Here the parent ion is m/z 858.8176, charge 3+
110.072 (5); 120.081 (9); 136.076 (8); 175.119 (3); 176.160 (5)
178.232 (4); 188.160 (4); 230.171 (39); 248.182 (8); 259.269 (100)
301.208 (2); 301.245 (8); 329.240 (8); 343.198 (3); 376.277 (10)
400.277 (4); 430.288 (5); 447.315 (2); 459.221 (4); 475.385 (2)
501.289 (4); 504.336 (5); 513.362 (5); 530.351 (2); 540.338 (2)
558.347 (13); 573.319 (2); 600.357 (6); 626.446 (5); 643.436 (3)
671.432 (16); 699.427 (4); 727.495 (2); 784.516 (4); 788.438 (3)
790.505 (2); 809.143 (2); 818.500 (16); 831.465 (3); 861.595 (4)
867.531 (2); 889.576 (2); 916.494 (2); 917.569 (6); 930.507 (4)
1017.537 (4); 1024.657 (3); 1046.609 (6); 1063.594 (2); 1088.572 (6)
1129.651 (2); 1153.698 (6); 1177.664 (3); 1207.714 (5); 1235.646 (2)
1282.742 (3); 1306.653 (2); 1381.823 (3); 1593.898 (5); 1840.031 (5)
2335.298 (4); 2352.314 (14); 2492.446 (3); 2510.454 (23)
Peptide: [TMT6plex]-VTQLFVEM[Oxidation]VEEYK[TMT6plex]QK[TMT6plex] 99%
Precursor error: -2.9 ppm
Intensity explained: 43%
Cleavages seen: 14 of 14
Observed mass: 2573.431 Da
Order taken from the database: none
Assigned peaks:
imm F 120.08
imm Y 136.08
tag ion 230.17
a1 301.25
b1 329.24
internal TQL 343.20
y1 376.28
b2 430.29
y2 504.34
a3 530.35
b3-18 540.34
b3 558.35
a4 643.44
b4 671.43
a5 790.51
b5 818.50
y3 861.60
a6 889.58
b6 917.57
y4 1024.66
b7 1046.61
b8-64 1129.65
y5 1153.70
y6 1282.74
y7 1381.82
y9-64 1593.90
y11-64 1840.03

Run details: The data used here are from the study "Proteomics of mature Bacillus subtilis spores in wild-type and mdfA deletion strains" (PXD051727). Origin (species): Bacillus subtilis PY79. Experimental condition: strain: PY79; material: mature spores; extract: high pH reversed-phase peptide fraction; fraction: 5. Digestion enzyme: trypsin. Run on Orbitrap Fusion.